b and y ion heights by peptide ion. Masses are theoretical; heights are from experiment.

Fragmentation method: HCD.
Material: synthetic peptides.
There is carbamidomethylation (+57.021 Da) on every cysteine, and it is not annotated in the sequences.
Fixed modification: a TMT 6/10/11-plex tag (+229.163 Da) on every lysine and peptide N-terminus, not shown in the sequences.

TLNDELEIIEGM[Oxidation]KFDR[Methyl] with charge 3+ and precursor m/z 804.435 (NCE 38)
189.1346 , 100 = y(1)
304.1616 , 5 = y(2)
331.2179 , 29 = b(1)
404.7476 , 11 = y(4)²⁺
444.3019 , 17 = b(2)
451.2299 , 7 = y(3)
478.2653 , 1 = y(5)²⁺
506.7760 , 12 = y(6)²⁺
558.3448 , 16 = b(3)
571.2973 , 3 = y(7)²⁺
627.8394 , 4 = y(8)²⁺
673.3718 , 57 = b(4)
684.3813 , 5 = y(9)²⁺
802.4144 , 72 = b(5)
805.4447 , 4 = y(11)²⁺
808.4879 , 4 = y(4)
869.9660 , 4 = y(12)²⁺
915.4985 , 29 = b(6)
1012.5447 , 4 = y(6)
1044.5410 , 72 = b(7)
1112.0846 , 7 = b(15)²⁺
1141.5873 , 4 = y(7)
1157.6251 , 26 = b(8)
1254.6714 , 4 = y(8)
1270.7092 , 7 = b(9)
1399.7518 , 7 = b(10)
1456.7733 , 2 = b(11)

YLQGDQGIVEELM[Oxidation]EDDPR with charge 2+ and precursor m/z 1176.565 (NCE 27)
175.1190 , 2 = y(1)
272.1717 , 100 = y(2)
387.1987 , 3 = y(3)
393.2336 , 3 = b(1)
506.3176 , 3 = b(2)
634.3762 , 3 = b(3)
806.4246 , 9 = b(5)
934.4832 , 2 = b(6)
1020.4302 , 1 = y(8)
1104.5887 , 2 = b(8)
1203.6571 , 2 = b(9)
1332.6997 , 1 = b(10)
1546.7053 , 1 = y(13)

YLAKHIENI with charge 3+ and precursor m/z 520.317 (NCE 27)
132.1019 , 3 = y(1)
246.1448 , 22 = y(2)
375.1874 , 10 = y(3)
467.8099 , 29 = b(4)²⁺
488.2715 , 4 = y(4)
491.7978 , 1 = y(6)²⁺
506.3176 , 3 = b(2)
536.3394 , 100 = b(5)²⁺
577.3547 , 1 = b(3)
592.8814 , 75 = b(6)²⁺
625.3304 , 4 = y(5)
657.4027 , 58 = b(7)²⁺
714.4242 , 16 = b(8)²⁺

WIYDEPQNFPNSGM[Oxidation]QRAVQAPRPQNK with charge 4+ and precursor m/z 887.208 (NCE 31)
416.2495 , 60 = b(1)
529.3336 , 40 = b(2)
708.7147 , 20 = y(17)³⁺
715.4300 , 40 = y(4)
807.4238 , 100 = b(4)
870.7889 , 80 = y(21)³⁺
913.8030 , 100 = y(22)³⁺
936.4664 , 100 = b(5)
952.1454 , 20 = y(23)³⁺
1006.4998 , 40 = y(24)³⁺
1044.1945 , 40 = y(25)³⁺

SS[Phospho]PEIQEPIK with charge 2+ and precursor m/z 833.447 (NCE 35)
317.2022 , 23 = b(1)
376.2757 , 69 = y(1)
484.2006 , 15 = b(2)
489.3598 , 6 = y(2)
586.4125 , 100 = y(3)
710.2960 , 8 = b(4)
715.4551 , 18 = y(4)
823.3800 , 5 = b(5)
843.5137 , 15 = y(5)
951.4386 , 2 = b(6)
956.5978 , 8 = y(6)
1080.4812 , 2 = b(7)
1085.6404 , 2 = y(7)
1182.6931 , 25 = y(8)

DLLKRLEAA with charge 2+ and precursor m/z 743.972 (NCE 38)
345.1971 , 29 = b(1)
458.2812 , 9 = b(2)
464.8152 , 4 = b(4)²⁺
515.3345 , 3 = y(7)²⁺
542.8658 , 20 = b(5)²⁺
559.3198 , 6 = y(5)
571.3653 , 8 = b(3)
571.8766 , 100 = y(8)²⁺
599.4078 , 5 = b(6)²⁺
663.9291 , 44 = b(7)²⁺
699.4477 , 16 = b(8)²⁺
916.5778 , 6 = y(6)
928.6232 , 2 = b(4)
1029.6617 , 3 = y(7)
1142.7458 , 15 = y(8)

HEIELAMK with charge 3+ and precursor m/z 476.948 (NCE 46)
184.1182 , 9 = b(1)²⁺
248.6395 , 17 = b(2)²⁺
305.1815 , 6 = b(3)²⁺
367.2291 , 77 = b(1)
369.7028 , 4 = b(4)²⁺
376.2757 , 47 = y(1)
496.2717 , 100 = b(2)
507.3162 , 34 = y(2)
578.3533 , 23 = y(3)
609.3558 , 22 = b(3)
691.4374 , 4 = y(4)
738.3984 , 19 = b(4)
851.4824 , 1 = b(5)

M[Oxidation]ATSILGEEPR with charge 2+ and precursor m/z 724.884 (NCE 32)
175.1190 , 8 = y(1)
272.1717 , 100 = y(2)
377.2056 , 8 = b(1)
401.2143 , 12 = y(3)
448.2427 , 3 = b(2)
549.2904 , 3 = b(3)
587.2784 , 5 = y(5)
636.3224 , 3 = b(4)
700.3624 , 7 = y(6)
749.4065 , 7 = b(5)
813.4465 , 3 = y(7)
862.4905 , 7 = b(6)
900.4785 , 15 = y(8)
919.5120 , 2 = b(7)
1001.5262 , 10 = y(9)
1048.5546 , 7 = b(8)
1072.5634 , 20 = y(10)
1177.5972 , 17 = b(9)

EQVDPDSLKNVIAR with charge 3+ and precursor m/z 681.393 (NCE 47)
175.1190 , 100 = y(1)
246.1561 , 13 = y(2)
359.2128 , 55 = b(1)
458.3085 , 7 = y(4)
487.2714 , 72 = b(2)
565.3664 , 20 = y(8)²⁺
572.3515 , 10 = y(5)
586.3398 , 20 = b(3)
671.4062 , 18 = y(10)²⁺
701.3668 , 77 = b(4)
728.9197 , 2 = y(11)²⁺
735.9139 , 4 = b(9)²⁺
792.9353 , 5 = b(10)²⁺
913.4465 , 12 = b(6)
929.6094 , 2 = y(6)
1000.4785 , 3 = b(7)
1113.5625 , 2 = b(8)
1129.7255 , 4 = y(8)
1341.8052 , 5 = y(10)

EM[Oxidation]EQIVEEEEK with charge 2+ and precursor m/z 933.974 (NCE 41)
359.2128 , 100 = b(1)
376.2757 , 82 = y(1)
505.3183 , 41 = y(2)
506.2482 , 5 = b(2)
634.3609 , 27 = y(3)
635.2908 , 6 = b(3)
681.3535 , 3 = y(9)²⁺
763.4035 , 24 = y(4)
876.4334 , 5 = b(5)
892.4461 , 23 = y(5)
975.5018 , 2 = b(6)
991.5145 , 23 = y(6)
1104.5986 , 9 = y(7)
1232.6571 , 4 = y(8)
1361.6997 , 4 = y(9)

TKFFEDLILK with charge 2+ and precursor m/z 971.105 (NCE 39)
331.2179 , 9 = b(1)
376.2757 , 100 = y(1)
489.3598 , 55 = y(2)
556.3312 , 3 = b(5)²⁺
602.4438 , 18 = y(3)
613.8447 , 50 = b(6)²⁺
670.3867 , 24 = b(7)²⁺
688.4758 , 21 = b(2)
715.5280 , 43 = y(4)
726.9288 , 11 = b(8)²⁺
783.4708 , 3 = b(9)²⁺
805.9998 , 9 = y(9)²⁺
830.5549 , 9 = y(5)
835.5442 , 15 = b(3)
959.5975 , 5 = y(6)
982.6126 , 7 = b(4)
1106.6659 , 6 = y(7)
1111.6552 , 10 = b(5)
1226.6821 , 51 = b(6)
1253.7343 , 6 = y(8)
1339.7662 , 18 = b(7)
1452.8502 , 15 = b(8)
1565.9343 , 7 = b(9)

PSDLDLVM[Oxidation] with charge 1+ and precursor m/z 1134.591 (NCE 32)
414.2550 , 4 = b(2)
529.2819 , 47 = b(3)
642.3660 , 12 = b(4)
757.3929 , 100 = b(5)
870.4770 , 58 = b(6)
969.5454 , 53 = b(7)